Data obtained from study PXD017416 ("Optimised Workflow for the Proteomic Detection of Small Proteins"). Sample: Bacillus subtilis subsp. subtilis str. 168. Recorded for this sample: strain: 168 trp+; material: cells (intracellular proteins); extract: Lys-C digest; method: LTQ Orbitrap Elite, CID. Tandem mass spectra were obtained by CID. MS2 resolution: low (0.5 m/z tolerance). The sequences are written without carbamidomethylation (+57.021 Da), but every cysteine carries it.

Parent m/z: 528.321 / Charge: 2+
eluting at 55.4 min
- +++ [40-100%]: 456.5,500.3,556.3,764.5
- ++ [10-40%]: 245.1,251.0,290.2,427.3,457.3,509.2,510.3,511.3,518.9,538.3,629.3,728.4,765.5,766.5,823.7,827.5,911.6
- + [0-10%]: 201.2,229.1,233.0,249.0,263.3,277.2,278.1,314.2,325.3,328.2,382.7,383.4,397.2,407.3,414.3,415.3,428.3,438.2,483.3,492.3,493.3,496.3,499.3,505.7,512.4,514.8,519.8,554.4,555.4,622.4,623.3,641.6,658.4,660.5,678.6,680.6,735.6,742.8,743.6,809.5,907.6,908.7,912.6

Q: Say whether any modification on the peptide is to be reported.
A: No, none to report.

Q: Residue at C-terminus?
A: L/I, that is, leucine or isoleucine.

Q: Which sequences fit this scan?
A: {"SIIIEPGITL": 0.98}

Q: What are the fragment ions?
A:
- 233.0: y2
- 500.3: y5
- 629.3: y6
- 201.2: b2
- 314.2: b3
- 427.3: b4
- 556.3: b5
- 328.2: y3-H2O
- 538.3: b5-H2O
- 518.9: prec-H2O++
- 428.3: b4 iso1

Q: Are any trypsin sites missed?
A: No missed cleavages.

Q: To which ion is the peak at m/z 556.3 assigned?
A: Peak at m/z 556.3, assigned b5: the first 5 residues (SIIIE), charge 1+.